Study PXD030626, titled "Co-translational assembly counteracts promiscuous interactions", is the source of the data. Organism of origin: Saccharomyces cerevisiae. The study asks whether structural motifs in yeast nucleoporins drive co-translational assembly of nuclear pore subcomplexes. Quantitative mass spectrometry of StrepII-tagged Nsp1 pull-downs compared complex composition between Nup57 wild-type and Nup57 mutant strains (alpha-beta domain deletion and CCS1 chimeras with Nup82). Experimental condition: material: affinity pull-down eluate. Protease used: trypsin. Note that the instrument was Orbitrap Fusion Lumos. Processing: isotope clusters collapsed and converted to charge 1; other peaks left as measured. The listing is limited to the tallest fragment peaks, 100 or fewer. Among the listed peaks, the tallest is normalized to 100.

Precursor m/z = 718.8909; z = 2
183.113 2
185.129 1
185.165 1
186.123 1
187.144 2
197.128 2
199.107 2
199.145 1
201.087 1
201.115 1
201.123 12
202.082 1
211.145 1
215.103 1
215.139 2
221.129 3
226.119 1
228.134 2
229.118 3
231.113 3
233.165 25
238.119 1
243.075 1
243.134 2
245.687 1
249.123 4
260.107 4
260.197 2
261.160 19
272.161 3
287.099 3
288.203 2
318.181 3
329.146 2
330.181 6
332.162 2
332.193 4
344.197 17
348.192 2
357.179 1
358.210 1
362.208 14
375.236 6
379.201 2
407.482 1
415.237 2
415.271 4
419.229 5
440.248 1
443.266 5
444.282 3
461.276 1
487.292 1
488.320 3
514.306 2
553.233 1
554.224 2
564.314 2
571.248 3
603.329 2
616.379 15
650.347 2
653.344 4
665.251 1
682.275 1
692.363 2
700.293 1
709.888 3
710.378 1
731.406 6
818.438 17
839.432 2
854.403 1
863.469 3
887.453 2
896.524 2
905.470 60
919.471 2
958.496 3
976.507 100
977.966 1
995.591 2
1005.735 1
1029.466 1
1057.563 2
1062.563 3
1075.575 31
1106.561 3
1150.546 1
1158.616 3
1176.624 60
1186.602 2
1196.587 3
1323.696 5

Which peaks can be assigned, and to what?
183.11: TV-18 internal | 201.12: TV internal | 221.13: FT-28 internal | 231.11: FT-18 internal | 233.17: a2 | 249.12: FT internal | 261.16: b2 | 272.16: TVA internal | 288.20: y2 | 330.18: FTV-18 internal | 344.20: b3-18 | 348.19: FTV internal | 357.18: DQI internal | 358.21: y3-17 | 362.21: b3 | 375.24: y3 | 419.23: FTVA internal | 443.27: b4-18 | 461.28: b4 | 488.32: y4 | 514.31: b5-18 | 616.38: y5 | 653.34: y12-18^2+ | 709.89: p-18^2+ | 710.38: p-17^2+ | 731.41: y6 | 818.44: y7 | 887.45: y8-18 | 905.47: y8 | 958.50: y9-18 | 976.51: y9 | 1057.56: y10-18 | 1075.58: y10 | 1158.62: y11-18 | 1176.62: y11 | 1323.70: y12

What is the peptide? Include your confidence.
IFTVASSDQISLR
Certainty: secure

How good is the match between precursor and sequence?
The calculated m/z is 718.8908, so the error is +0.1 ppm.

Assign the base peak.
The ion y9 accounts for m/z 976.507: the last 9 residues (ASSDQISLR), charge 1+.

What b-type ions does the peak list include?
b2, b3 and b4.

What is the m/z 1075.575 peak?
m/z 1075.575 = y10; the last 10 residues (VASSDQISLR), charge 1+.